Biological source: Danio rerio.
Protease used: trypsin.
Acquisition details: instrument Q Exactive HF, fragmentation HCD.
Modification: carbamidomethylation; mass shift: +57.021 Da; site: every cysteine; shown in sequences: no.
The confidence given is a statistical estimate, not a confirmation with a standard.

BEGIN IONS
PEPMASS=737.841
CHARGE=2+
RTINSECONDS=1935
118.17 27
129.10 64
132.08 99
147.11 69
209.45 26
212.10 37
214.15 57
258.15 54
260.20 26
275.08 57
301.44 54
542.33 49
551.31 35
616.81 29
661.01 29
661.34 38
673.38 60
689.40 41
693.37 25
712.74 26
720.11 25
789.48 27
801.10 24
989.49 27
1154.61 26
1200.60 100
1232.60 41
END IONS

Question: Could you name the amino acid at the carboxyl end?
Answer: Residue: lysine (K).

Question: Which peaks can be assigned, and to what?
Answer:
ion	m/z
y1	147.11
y2	260.20
y5	542.33
y6	689.40
y9	989.49
y11	1200.60
b2	275.08
y1-H2O	129.10

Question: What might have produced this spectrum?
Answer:
* NCPNNGEFPNALK (near certain, 99%)

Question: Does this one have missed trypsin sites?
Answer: No missed cleavages.

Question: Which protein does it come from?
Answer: Arachidonate 5-lipoxygenase b, tandem duplicate 2 isoform X1 (alox5b.2, A0AC58HBK0), residues 534 to 546.

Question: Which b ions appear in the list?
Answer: b2.

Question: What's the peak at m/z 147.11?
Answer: The identity of the m/z 147.11 peak is y1: the last residue (K), charge 1+.